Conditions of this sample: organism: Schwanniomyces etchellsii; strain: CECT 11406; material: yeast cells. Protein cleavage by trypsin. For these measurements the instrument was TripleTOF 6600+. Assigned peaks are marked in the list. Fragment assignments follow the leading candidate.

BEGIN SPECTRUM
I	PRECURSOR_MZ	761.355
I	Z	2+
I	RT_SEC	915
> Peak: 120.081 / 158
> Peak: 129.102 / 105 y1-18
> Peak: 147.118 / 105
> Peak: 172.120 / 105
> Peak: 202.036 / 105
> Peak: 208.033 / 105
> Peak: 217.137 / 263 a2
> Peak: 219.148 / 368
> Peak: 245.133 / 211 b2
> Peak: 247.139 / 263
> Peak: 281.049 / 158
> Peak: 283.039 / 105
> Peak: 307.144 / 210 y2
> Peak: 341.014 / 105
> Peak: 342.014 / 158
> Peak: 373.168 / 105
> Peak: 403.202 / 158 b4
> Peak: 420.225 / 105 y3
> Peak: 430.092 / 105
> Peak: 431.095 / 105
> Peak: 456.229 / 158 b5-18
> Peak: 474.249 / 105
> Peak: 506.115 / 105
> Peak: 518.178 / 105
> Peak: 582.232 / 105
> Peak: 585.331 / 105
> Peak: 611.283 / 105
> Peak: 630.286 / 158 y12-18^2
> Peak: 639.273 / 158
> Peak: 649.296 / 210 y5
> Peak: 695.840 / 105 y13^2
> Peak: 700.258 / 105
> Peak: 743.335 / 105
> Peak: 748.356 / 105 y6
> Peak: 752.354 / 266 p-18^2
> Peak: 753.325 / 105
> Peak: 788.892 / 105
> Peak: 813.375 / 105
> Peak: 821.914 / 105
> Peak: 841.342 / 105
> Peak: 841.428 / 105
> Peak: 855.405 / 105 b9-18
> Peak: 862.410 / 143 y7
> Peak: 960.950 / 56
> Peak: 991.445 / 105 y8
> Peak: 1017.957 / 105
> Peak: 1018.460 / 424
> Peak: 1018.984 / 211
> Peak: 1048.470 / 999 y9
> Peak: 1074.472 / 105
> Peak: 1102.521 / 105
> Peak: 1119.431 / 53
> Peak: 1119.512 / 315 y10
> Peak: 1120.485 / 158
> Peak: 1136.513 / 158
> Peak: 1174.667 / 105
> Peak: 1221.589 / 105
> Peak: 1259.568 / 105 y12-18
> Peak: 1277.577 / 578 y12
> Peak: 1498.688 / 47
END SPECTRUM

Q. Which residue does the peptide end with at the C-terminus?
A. It is lysine (K).

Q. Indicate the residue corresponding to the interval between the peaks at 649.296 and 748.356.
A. Difference 99.060, in line with valine (V) (residue mass 99.068).

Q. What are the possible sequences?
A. {"MLGTAGENVNDIC(+57.02)K": "99%"}

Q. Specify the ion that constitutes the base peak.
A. m/z 1048.470 is due to y9, that is, the last 9 residues (GENVNDICK), charge 1+.

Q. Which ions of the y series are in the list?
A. y2, y3, y5, y6, y7, y8, y9, y10, y12 and y13.

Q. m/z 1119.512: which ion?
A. m/z 1119.512 is labelled y10, which refers to the last 10 residues (AGENVNDICK), charge 1+.